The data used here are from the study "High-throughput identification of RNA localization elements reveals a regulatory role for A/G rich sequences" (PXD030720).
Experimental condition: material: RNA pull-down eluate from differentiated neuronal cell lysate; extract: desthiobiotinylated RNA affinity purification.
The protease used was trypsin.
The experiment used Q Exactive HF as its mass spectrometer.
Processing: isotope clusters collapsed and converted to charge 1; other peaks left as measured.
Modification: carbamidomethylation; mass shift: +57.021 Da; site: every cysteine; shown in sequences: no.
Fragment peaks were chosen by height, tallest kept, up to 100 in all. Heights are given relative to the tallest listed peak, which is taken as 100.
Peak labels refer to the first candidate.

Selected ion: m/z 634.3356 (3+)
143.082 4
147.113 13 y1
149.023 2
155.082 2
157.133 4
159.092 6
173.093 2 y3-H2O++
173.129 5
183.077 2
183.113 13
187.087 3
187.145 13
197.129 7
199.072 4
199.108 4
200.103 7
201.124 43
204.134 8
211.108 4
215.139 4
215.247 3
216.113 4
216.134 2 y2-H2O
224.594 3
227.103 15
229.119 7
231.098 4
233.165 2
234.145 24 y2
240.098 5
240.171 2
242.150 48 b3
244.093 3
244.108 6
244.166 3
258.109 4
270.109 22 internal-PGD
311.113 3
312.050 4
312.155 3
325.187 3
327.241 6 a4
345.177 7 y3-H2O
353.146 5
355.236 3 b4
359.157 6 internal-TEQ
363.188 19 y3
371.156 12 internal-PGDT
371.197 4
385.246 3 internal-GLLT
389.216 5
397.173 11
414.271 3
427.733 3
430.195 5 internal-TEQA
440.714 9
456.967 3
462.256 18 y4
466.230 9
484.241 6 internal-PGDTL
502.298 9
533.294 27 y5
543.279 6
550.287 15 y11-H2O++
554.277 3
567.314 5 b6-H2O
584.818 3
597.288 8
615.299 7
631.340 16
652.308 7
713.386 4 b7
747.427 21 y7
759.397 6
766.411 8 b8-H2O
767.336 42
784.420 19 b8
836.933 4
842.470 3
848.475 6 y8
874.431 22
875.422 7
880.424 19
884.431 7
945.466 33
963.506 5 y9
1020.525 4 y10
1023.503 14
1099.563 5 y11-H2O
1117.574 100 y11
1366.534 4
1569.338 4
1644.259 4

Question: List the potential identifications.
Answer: AGLLTEQAPGDTLTAVESK - 99%

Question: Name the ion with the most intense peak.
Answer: Identity of m/z 1117.574: y11 - the last 11 residues (PGDTLTAVESK), charge 1+.